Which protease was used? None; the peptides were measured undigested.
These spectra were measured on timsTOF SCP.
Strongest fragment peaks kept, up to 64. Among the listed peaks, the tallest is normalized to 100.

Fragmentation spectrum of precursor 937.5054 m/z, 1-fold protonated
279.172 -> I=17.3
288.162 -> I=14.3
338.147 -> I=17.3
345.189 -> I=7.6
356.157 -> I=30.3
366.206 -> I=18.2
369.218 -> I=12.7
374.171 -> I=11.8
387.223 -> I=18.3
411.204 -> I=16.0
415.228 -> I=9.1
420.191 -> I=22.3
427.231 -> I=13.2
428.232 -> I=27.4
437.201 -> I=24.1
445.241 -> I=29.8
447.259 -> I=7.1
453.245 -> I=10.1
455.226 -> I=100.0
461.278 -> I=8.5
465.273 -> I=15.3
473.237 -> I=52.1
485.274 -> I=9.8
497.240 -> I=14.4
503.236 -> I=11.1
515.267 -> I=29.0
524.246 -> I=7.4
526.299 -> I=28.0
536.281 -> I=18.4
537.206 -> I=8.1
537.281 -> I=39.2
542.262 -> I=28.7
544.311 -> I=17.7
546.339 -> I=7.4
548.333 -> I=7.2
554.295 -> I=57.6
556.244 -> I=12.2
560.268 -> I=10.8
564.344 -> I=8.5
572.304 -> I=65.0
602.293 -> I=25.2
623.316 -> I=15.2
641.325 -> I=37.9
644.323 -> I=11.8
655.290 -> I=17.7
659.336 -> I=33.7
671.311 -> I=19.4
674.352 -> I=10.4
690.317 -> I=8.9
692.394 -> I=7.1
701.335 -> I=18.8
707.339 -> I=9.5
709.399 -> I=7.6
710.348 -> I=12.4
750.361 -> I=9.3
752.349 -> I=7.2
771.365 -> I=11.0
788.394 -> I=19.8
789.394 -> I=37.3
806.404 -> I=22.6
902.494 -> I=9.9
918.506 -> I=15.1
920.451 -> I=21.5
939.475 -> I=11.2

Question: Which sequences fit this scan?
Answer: GQTSVVSFL (0.99)

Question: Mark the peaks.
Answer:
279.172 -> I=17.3 y2
288.162 -> I=14.3 TSV internal
338.147 -> I=17.3 n/a
345.189 -> I=7.6 n/a
356.157 -> I=30.3 b4-18
366.206 -> I=18.2 y3
369.218 -> I=12.7 n/a
374.171 -> I=11.8 b4
387.223 -> I=18.3 TSVV internal
411.204 -> I=16.0 n/a
415.228 -> I=9.1 n/a
420.191 -> I=22.3 n/a
427.231 -> I=13.2 n/a
428.232 -> I=27.4 n/a
437.201 -> I=24.1 n/a
445.241 -> I=29.8 a5
447.259 -> I=7.1 y4-18
453.245 -> I=10.1 n/a
455.226 -> I=100.0 b5-18
461.278 -> I=8.5 n/a
465.273 -> I=15.3 y4
473.237 -> I=52.1 b5
485.274 -> I=9.8 n/a
497.240 -> I=14.4 n/a
503.236 -> I=11.1 n/a
515.267 -> I=29.0 n/a
524.246 -> I=7.4 n/a
526.299 -> I=28.0 n/a
536.281 -> I=18.4 n/a
537.206 -> I=8.1 n/a
537.281 -> I=39.2 n/a
542.262 -> I=28.7 n/a
544.311 -> I=17.7 a6
546.339 -> I=7.4 y5-18
548.333 -> I=7.2 n/a
554.295 -> I=57.6 b6-18
556.244 -> I=12.2 n/a
560.268 -> I=10.8 n/a
564.344 -> I=8.5 y5
572.304 -> I=65.0 b6
602.293 -> I=25.2 n/a
623.316 -> I=15.2 n/a
641.325 -> I=37.9 b7-18
644.323 -> I=11.8 n/a
655.290 -> I=17.7 n/a
659.336 -> I=33.7 b7
671.311 -> I=19.4 n/a
674.352 -> I=10.4 n/a
690.317 -> I=8.9 n/a
692.394 -> I=7.1 n/a
701.335 -> I=18.8 n/a
707.339 -> I=9.5 n/a
709.399 -> I=7.6 n/a
710.348 -> I=12.4 n/a
750.361 -> I=9.3 n/a
752.349 -> I=7.2 n/a
771.365 -> I=11.0 n/a
788.394 -> I=19.8 b8-18
789.394 -> I=37.3 b8-17
806.404 -> I=22.6 b8
902.494 -> I=9.9 n/a
918.506 -> I=15.1 n/a
920.451 -> I=21.5 precursor-17
939.475 -> I=11.2 n/a

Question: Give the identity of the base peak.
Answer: It is b5-18 at m/z 455.226: the first 5 residues (GQTSV), charge 1+ after loss of water.

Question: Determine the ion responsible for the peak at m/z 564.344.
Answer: Peak at m/z 564.344, assigned y5: the last 5 residues (VVSFL), charge 1+.